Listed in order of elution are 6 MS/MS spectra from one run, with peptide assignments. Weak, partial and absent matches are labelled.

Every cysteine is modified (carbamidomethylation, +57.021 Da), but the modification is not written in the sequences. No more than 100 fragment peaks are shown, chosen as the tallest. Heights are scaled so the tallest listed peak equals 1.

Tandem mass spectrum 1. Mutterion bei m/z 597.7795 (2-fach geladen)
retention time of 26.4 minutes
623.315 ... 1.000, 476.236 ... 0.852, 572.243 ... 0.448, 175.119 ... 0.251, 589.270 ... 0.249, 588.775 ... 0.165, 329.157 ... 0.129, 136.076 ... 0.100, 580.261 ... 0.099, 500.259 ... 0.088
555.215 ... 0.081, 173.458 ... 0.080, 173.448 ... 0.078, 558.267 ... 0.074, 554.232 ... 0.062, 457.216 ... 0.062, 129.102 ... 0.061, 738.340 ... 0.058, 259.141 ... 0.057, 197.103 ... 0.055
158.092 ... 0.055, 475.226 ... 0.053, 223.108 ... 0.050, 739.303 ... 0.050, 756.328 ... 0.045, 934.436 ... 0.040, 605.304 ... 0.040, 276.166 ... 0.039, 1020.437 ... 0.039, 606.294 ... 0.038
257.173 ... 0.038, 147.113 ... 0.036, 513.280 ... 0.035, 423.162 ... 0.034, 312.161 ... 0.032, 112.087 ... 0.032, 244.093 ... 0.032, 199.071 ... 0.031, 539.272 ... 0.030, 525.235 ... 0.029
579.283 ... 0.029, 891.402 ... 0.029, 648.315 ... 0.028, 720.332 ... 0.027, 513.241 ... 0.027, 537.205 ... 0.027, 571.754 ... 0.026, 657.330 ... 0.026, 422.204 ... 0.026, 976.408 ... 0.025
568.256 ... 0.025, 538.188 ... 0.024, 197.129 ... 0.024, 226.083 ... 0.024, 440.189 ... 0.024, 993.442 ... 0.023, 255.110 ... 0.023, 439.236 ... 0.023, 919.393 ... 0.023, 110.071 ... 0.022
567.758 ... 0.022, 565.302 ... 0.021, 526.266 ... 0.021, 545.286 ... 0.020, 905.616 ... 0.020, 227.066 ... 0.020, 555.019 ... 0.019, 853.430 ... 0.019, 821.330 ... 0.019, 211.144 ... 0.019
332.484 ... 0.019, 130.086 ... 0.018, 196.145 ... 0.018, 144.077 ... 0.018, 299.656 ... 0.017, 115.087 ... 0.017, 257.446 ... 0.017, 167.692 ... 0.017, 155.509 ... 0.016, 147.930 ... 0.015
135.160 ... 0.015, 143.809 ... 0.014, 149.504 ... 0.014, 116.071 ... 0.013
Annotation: 623.315 y5, 476.236 y8 2+, 572.243 b5, 175.119 y1, 589.270 parent-NH3 2+, 588.775 parent-H2O 2+, 329.157 int(N(deam)GR), 136.076 immonium Y, 555.215 b5-NH3, 554.232 b5-H2O, 457.216 b4, 738.340 y6, 259.141 y2-NH3, 158.092 y1-NH3, 739.303 b7-NH3, 756.328 b7, 934.436 y8-NH3, 605.304 y5-H2O, 276.166 y2, 1020.437 b9, 606.294 y5-NH3, 312.161 y5 2+, 112.087 immonium R-NH3, 244.093 b2, 525.235 y9-NH3 2+, 891.402 a8, 720.332 y6-H2O, 422.204 y3-NH3, 226.083 b2-H2O, 440.189 b4-NH3, 919.393 b8, 526.266 y4, 227.066 b2-NH3
Candidate sequences:
- QN(deam)GRDPSYTR 99%
Modifications: deamidation on N2; Chemical formula: C48H75N17O19; Error: +1.6 ppm; Observed mass: 1193.544 Da

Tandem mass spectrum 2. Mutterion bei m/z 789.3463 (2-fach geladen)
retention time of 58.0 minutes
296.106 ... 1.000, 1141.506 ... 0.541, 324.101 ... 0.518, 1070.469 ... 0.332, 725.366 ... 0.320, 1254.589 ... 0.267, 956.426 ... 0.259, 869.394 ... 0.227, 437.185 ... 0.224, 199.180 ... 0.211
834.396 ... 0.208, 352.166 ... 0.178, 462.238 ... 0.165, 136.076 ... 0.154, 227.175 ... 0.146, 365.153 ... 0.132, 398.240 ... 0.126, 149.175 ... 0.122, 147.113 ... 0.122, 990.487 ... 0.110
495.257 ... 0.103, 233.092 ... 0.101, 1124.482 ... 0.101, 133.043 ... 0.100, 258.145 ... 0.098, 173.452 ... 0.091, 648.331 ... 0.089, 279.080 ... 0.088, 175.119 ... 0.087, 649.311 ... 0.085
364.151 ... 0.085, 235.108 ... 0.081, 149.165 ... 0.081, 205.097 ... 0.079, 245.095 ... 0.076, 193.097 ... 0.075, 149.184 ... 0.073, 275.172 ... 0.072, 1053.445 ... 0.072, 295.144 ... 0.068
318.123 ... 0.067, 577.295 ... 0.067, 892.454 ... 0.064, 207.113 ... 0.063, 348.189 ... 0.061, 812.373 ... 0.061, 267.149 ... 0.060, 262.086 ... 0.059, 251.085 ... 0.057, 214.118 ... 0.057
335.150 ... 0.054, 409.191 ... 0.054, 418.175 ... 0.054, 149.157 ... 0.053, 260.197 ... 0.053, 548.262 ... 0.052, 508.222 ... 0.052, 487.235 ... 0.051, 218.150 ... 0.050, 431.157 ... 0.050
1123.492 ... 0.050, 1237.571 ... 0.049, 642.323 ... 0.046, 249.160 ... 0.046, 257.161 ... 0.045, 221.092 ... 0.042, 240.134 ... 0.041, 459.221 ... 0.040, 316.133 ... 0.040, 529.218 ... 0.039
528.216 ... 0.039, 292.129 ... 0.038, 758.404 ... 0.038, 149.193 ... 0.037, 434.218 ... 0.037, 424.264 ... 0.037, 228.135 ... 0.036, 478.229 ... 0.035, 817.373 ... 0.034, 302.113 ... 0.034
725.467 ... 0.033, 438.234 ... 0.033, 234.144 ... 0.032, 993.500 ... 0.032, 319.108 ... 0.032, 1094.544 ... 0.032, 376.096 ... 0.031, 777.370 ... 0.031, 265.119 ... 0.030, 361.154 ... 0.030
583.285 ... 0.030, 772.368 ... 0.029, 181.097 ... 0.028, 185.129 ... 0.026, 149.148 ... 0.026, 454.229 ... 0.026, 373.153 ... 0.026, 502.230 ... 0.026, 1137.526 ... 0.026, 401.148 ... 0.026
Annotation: 296.106 a2, 1141.506 y10, 324.101 b2, 1070.469 y9, 1254.589 y11, 956.426 y8, 869.394 y7, 437.185 b3, 462.238 int(YIAN), 136.076 immonium Y, 1124.482 y10-NH3, 133.043 a1, 175.119 y1, 649.311 y5, 193.097 int(GY-CO), 1053.445 y9-NH3, 318.123 y2-NH3, 812.373 y6, 214.118 int(NV), 335.150 y2, 409.191 a3, 548.262 y4, 508.222 b4, 1123.492 y10-H2O, 1237.571 y11-NH3, 221.092 int(GY), 434.218 y3, 478.229 int(YTNV), 265.119 int(YT), 185.129 int(IA)
Candidate sequences:
- CYIANSGYTNVCR 99%
Modifications: only the fixed ones; Chemical formula: C65H100N20O22S2; Error: +1.1 ppm; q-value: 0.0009; Observed mass: 1576.678 Da

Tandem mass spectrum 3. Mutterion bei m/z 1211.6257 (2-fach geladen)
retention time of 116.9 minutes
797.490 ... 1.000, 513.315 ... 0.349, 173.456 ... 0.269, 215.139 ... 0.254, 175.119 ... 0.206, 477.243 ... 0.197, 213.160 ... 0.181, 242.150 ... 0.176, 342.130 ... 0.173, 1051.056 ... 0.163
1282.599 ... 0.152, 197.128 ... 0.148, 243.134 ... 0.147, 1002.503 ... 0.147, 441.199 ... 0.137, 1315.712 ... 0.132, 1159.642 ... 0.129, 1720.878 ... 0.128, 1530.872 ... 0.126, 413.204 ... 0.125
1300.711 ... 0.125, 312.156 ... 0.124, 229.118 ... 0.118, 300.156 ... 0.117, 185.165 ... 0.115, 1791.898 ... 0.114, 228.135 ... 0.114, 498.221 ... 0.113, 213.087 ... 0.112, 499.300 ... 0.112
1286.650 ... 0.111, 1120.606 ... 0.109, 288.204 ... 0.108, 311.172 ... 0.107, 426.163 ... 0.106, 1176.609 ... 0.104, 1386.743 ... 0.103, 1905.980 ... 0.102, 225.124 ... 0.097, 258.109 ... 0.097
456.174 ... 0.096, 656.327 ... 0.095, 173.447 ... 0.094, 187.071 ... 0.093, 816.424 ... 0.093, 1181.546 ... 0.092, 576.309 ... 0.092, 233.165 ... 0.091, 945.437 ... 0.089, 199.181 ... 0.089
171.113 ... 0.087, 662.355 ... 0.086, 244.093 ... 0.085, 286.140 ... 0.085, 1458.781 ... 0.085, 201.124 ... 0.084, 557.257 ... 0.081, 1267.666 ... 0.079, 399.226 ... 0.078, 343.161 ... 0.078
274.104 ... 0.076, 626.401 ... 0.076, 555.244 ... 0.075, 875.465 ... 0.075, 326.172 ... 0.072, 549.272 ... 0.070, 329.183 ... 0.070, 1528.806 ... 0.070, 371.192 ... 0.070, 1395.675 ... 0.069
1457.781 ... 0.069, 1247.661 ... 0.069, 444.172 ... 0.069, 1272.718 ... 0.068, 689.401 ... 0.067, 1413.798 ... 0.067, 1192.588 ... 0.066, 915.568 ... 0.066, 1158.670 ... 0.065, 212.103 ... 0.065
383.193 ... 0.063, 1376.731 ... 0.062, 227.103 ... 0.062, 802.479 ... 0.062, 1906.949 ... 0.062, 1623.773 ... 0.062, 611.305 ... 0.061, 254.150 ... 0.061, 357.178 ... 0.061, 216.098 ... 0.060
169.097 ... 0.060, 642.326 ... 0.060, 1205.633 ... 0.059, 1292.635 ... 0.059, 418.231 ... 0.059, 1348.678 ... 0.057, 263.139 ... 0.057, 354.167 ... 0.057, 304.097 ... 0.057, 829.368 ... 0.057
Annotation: 797.490 y7, 175.119 y1, 242.150 b2, 1300.711 y12, 312.156 b3-NH3, 288.204 y2, 311.172 b3-H2O, 225.124 b2-NH3, 329.183 b3, 1413.798 y13
Candidate sequences:
- LQSYNGMVDISSTLDPGIIELR at M+1 85%
- LQSYN(deam)GMVDISSTLDPGIIELR 5%
Modifications: none; Chemical formula: C105H173N27O36S; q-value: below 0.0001; Observed mass: 2421.237 Da (M+1 peak)

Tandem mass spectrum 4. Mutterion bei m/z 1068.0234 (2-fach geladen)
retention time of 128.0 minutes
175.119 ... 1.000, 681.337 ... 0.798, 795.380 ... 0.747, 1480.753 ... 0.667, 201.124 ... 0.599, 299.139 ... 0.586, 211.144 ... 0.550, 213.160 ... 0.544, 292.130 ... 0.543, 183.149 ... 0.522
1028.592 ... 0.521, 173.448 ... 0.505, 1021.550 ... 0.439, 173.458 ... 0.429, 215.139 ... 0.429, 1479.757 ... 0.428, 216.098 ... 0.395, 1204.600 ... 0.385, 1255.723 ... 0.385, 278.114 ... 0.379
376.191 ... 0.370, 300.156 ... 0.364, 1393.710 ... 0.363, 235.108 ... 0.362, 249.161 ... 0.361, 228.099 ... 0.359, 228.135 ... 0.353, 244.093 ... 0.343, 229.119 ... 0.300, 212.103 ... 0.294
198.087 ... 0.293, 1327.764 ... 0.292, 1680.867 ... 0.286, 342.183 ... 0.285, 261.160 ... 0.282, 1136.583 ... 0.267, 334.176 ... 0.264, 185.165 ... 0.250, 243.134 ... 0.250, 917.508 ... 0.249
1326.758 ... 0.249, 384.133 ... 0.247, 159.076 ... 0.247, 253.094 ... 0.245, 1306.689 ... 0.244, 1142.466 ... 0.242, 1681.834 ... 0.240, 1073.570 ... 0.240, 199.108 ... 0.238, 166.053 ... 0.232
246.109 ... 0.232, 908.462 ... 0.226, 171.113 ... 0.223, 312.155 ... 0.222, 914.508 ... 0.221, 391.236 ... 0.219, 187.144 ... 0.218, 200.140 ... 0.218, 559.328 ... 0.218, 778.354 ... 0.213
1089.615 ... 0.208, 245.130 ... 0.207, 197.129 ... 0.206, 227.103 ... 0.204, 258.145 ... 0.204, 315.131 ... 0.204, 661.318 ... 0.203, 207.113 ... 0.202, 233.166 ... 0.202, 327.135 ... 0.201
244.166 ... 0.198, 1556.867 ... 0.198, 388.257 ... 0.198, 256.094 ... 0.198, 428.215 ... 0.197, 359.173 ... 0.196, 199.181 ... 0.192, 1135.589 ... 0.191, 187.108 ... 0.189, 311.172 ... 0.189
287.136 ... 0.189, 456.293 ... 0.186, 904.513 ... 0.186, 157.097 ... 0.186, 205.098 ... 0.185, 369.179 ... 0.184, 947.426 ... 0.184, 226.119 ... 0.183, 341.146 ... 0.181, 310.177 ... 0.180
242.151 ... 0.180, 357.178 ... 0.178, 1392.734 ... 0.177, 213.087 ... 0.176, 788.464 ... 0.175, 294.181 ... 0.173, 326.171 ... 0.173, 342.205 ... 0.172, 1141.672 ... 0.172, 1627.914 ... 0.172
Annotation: 175.119 y1, 681.337 y5, 795.380 y6, 1480.753 y13, 299.139 a2, 1021.550 y8, 1393.710 y12, 1680.867 y15, 1136.583 y9, 1306.689 y11, 1681.834 b15-NH3, 908.462 y7, 778.354 y6-NH3, 258.145 int(SGL), 327.135 b2, 359.173 int(NPF), 342.205 int(LN(deam)L)
Candidate sequences:
- YYQSLSSGLN(deam)LINPFFDR 95%
Modifications: deamidation on N10; Chemical formula: C99H143N23O30; Error: -2.3 ppm; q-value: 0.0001; Observed mass: 2134.032 Da

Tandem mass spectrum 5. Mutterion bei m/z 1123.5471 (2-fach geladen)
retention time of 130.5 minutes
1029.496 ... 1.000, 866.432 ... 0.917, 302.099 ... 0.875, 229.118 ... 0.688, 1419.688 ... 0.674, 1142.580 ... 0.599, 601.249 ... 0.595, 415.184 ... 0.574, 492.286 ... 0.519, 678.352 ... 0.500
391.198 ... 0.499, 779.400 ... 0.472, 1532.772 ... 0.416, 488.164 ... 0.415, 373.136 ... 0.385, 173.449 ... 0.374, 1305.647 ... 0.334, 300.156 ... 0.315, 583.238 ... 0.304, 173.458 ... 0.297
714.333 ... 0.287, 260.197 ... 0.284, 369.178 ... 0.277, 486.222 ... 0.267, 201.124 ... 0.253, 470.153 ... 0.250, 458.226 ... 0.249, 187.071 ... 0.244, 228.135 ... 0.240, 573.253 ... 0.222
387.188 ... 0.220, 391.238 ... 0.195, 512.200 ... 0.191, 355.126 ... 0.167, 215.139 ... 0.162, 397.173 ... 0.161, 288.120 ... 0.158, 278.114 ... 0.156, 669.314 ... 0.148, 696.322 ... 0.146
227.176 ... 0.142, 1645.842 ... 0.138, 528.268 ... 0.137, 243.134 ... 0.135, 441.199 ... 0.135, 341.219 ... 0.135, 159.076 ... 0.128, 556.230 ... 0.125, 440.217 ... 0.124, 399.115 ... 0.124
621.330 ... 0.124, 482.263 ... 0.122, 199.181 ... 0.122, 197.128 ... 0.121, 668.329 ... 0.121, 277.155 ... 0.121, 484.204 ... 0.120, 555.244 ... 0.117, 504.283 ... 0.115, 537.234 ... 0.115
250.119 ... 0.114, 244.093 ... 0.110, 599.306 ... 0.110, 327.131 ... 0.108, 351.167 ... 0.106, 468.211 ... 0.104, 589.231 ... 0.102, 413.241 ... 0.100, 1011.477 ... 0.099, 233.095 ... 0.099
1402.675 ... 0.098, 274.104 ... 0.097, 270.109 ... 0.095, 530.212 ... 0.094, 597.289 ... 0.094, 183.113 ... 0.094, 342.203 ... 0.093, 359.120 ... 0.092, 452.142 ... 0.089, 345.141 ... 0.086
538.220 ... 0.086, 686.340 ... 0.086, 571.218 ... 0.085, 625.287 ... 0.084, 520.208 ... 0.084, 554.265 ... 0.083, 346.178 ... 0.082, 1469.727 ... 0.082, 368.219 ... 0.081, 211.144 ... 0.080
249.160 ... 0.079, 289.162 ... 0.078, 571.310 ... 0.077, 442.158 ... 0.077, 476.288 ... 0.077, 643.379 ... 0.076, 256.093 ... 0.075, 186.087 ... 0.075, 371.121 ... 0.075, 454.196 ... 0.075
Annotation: 1029.496 y9, 866.432 y8, 302.099 int(DAN(deam)), 229.118 b2, 1419.688 y12, 1142.580 y10, 601.249 b6, 415.184 b4, 492.286 y4, 678.352 y6, 391.198 int(INY), 779.400 y7, 1532.772 y13, 373.136 int(AN(deam)GE), 1305.647 y11, 300.156 b3, 583.238 b6-H2O, 714.333 b7, 260.197 y2, 201.124 a2, 187.071 int(DA), 228.135 int(IN), 573.253 a6, 387.188 a4, 391.238 y3, 215.139 int(EI-CO), 397.173 b4-H2O, 288.120 int(TGE), 278.114 int(NY), 696.322 b7-H2O, 227.176 int(II), 1645.842 y14, 243.134 int(EI), 341.219 int(IIN), 159.076 int(TG), 440.217 int(YLY), 621.330 y5, 199.181 int(II-CO), 277.155 int(YL), 504.283 int(IINY), 250.119 int(NY-CO), 244.093 int(AN(deam)G), 413.241 int(GEII), 1011.477 y9-H2O, 233.095 int(TM), 270.109 int(TGE-H2O), 359.120 int(DAN(deam)G), 686.340 a7, 554.265 int(NYLY), 346.178 int(TML), 249.160 int(YL-CO), 454.196 b5-H2O
Candidate sequences:
- IDAN(deam)GEIINYLYSTGETMLK 99%
Modifications: deamidation on N4; Chemical formula: C99H156N22O35S; Error: -1.2 ppm; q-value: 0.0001; Observed mass: 2245.080 Da

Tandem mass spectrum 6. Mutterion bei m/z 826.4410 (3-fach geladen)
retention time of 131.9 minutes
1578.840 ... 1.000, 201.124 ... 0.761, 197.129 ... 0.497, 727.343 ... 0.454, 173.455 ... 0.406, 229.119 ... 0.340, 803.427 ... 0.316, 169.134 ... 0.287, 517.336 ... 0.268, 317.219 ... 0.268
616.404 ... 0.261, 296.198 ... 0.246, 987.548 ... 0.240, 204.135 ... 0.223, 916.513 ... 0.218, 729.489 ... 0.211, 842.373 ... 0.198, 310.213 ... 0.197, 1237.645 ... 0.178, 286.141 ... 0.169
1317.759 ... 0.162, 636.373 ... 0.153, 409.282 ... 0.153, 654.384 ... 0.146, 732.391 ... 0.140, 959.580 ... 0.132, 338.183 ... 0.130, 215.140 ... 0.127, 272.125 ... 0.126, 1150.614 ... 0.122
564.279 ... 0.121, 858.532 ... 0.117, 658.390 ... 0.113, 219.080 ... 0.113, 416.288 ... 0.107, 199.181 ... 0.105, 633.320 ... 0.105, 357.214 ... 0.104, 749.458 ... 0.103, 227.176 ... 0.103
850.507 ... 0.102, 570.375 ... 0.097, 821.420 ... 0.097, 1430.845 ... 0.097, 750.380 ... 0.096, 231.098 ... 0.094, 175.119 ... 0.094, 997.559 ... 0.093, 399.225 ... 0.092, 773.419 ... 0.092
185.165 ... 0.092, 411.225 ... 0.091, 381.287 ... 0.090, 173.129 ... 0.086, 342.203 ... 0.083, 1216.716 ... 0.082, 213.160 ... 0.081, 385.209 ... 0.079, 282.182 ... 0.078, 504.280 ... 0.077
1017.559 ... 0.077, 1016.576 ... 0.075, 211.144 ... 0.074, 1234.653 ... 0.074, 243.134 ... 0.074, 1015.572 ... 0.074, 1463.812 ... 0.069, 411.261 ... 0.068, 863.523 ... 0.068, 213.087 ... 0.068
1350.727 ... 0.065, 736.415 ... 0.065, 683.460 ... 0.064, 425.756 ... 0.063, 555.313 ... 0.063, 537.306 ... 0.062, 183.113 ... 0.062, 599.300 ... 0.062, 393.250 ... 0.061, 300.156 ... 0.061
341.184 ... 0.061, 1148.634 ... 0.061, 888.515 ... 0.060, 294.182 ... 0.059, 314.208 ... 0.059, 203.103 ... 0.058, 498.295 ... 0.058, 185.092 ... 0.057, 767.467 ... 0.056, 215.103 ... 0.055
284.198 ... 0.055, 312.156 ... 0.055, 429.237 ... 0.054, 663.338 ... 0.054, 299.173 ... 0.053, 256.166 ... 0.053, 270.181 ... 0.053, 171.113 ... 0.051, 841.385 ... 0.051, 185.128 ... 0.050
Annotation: 204.135 y3 2+, 821.420 y8, 750.380 y7, 504.280 y4-NH3, 1148.634 y11, 294.182 y2
Candidate sequences:
- APFVVGGDSIGNTIITLAGGDNIFK at M+1 50%
Observed mass: 2476.301 Da (M+1 peak)

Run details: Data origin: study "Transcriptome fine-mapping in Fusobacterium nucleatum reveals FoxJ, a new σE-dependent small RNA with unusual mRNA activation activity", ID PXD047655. organism=Fusobacterium nucleatum subsp. nucleatum ATCC 23726. Recorded for this sample: strain: ATCC 23726; material: cells; genome: NZ_CP028109.1. enzyme=trypsin. Fragment spectra were generated by HCD and measured on Orbitrap Fusion.